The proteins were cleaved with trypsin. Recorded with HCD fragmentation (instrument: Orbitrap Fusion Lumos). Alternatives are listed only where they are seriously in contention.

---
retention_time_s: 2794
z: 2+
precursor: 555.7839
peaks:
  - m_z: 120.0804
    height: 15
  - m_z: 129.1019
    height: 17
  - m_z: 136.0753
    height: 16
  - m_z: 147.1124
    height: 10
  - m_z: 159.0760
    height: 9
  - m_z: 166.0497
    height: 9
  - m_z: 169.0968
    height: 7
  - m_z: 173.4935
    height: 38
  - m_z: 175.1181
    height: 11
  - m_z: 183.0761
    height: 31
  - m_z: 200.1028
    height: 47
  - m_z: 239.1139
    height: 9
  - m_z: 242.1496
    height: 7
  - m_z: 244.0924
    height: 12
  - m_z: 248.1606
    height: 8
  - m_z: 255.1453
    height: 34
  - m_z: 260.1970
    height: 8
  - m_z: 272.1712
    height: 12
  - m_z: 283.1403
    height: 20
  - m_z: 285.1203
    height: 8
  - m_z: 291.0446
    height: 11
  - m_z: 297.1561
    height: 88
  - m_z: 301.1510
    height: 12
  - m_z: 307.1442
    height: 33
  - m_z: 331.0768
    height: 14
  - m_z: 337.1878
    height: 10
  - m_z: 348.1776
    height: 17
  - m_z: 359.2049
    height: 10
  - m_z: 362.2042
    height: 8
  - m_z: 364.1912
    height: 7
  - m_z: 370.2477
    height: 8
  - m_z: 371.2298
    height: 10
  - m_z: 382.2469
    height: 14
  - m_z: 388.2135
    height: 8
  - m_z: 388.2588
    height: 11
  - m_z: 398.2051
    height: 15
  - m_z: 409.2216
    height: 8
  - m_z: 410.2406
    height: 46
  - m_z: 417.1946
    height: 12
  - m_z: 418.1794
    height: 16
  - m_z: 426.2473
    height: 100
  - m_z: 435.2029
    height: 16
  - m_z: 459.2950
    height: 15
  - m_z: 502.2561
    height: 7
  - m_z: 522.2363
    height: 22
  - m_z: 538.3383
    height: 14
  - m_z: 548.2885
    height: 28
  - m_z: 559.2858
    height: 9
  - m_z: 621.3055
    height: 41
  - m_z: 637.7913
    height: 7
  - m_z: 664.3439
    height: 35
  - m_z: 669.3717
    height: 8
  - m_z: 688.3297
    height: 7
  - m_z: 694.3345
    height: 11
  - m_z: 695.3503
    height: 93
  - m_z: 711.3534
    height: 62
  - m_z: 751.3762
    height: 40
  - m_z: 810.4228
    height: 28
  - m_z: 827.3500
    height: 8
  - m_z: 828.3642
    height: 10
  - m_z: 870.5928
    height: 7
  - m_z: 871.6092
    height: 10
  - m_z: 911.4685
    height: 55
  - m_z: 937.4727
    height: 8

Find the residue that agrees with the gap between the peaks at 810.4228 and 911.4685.
The separation is 101.0457, consistent with threonine (T) at residue mass 101.0477.

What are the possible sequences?
AQTVYLQC[+57.0215]K (0.99)

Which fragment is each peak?
129.10 = y1-H2O, 136.08 = Y immonium, 147.11 = y1, 183.08 = b2-NH3, 200.10 = b2, 283.14 = b3-H2O, 301.15 = b3, 307.14 = y2, 417.19 = y3-H2O, 418.18 = y3-NH3, 435.20 = y3, 548.29 = y4, 711.35 = y5, 810.42 = y6, 911.47 = y7
Probably co-isolated: FNAHGDANTIVC[+57.0215]NTK (3+, m/z 554.59): 248.16 = y2, 362.20 = y3, 522.24 = y4, 621.31 = y5, 827.35 = b8